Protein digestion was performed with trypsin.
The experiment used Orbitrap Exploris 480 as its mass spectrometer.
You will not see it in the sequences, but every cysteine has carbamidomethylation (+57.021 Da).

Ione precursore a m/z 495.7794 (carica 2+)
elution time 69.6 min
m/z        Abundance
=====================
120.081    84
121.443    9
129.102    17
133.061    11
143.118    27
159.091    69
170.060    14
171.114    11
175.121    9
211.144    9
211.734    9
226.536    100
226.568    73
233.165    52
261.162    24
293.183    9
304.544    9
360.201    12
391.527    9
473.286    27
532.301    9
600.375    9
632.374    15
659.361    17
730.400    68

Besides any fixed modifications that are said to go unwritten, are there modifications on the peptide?
No reportable modification.

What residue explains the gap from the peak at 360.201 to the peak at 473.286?
The spacing comes out at 113.085. That corresponds to leucine or isoleucine (L/I), residue mass 113.084.

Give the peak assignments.
175.121,y1 +R
360.201,y3 +AN
473.286,y4 +L
659.361,y5 +W
730.400,y6 +A
261.162,b2 +FL
233.165,a2
120.081,imm(F)
159.091,imm(W)

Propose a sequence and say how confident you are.
* FLAWLANR: 99%